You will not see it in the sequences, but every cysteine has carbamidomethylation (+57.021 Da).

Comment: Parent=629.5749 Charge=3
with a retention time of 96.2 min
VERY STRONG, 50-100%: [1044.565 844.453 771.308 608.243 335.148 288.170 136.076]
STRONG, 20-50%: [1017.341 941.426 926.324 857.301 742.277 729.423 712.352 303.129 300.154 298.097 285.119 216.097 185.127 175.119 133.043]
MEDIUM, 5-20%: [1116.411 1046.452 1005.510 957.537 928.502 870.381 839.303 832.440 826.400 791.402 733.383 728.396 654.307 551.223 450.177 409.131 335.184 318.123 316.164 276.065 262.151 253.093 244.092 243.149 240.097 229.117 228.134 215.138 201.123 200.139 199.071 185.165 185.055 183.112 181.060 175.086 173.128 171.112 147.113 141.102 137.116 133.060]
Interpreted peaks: {"y1": 175.119, "y2": 335.148, "y3": 450.177, "y4": 551.223, "y5": 608.243, "y6": 771.308, "y7": 870.381, "b2": 298.097, "b6": 742.277, "b7": 857.301, "b8": 1017.341, "b9": 1116.411, "y2-NH3": 318.123, "b3-H2O": 409.131, "b7-H2O": 839.303, "imm(C(cam))": 133.043, "imm(Y)": 136.076}
Matches:
1) HCESDLDCVYGTDCR - confident, 99%
Mods: only the fixed ones
From protein: Divergent protein kinase domain 1A (DIPK1A, Q5T7M9)
Location: 330-344
Species: Homo sapiens
Precursor neutral mass: 1885.703 Da

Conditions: The sample analysed here came from Homo sapiens. Conditions of this sample: material: eutopic endometrial stromal cells; clinical group: control (no endometriosis); method: SILAC spike-in standard, Q Exactive LC-MS/MS. Digestion enzyme: trypsin. The peptide ions were fragmented by HCD.